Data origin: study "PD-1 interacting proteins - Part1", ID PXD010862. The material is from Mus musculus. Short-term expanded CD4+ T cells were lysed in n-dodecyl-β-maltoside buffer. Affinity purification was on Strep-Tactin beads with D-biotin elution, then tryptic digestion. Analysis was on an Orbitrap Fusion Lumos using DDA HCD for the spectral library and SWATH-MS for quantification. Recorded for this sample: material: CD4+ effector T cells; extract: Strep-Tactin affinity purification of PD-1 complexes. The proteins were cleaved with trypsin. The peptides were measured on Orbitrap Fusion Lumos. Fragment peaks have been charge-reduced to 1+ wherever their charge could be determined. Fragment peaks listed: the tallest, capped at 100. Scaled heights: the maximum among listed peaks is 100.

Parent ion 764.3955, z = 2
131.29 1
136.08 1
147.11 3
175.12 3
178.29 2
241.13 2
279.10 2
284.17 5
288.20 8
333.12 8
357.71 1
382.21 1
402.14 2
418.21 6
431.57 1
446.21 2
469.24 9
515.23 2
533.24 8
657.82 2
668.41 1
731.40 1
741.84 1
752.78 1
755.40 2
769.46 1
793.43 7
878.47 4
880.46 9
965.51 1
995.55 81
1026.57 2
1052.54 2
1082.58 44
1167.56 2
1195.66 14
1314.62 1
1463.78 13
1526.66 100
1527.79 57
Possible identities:
- AGGM(+15.99)LSPETLTGIHK | 0.99
Mods: oxidation on M4
Precursor mass error: +0.1 ppm
Matched intensity: 45%
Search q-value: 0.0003
Protein match: Interferon gamma inducible protein 47 (Ifi47, Q99M59)
Protein positions: 35-49
Species: Mus musculus
Observed mass: 1526.776 Da
Labelled peaks:
* 147.11 = y1
* 284.17 = y2
* 668.41 = y6
* 769.46 = y7
* 995.55 = y9
* 1082.58 = y10
* 1195.66 = y11
* 333.12 = b4
* 446.21 = b5
* 533.24 = b6
* 382.21 = b5-CH4SO
* 469.24 = b6-CH4SO
* 515.23 = b6-H2O
* 418.21 = a5
* 755.40 = precursor-H2O²⁺